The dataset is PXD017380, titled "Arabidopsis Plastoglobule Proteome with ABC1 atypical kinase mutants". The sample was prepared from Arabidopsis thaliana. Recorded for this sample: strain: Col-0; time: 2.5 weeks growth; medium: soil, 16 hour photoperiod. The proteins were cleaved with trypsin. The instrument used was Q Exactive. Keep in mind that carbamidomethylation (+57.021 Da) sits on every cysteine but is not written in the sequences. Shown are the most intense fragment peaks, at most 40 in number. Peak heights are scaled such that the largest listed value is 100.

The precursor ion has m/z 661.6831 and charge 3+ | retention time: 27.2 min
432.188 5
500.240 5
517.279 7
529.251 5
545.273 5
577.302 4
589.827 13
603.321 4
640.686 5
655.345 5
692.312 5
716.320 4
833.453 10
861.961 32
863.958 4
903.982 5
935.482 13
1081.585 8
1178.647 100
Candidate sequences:
1) IM[Oxidation]GPNYIPGEKKDLYTK (probable, 90%)
Modified residues: oxidation on M2
Error: +4.6 ppm
Intensity explained: 82%
Cleavages seen: 7 of 16
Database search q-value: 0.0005
From protein: Elongation factor 2 (LOS1, Q9ASR1)
Protein positions: 411-427
Neutral mass: 1982.027 Da
Order not shown by the fragments: P4-N5, G9-K17
Fragment ions: 432.188 [int(GPNY)]; 529.251 [b5]; 589.827 [y10^2]; 655.345 [int(PGEKKD)]; 692.312 [b6]; 833.453 [y14^2]; 861.961 [y15^2]; 935.482 [y16^2]; 1081.585 [y9]; 1178.647 [y10]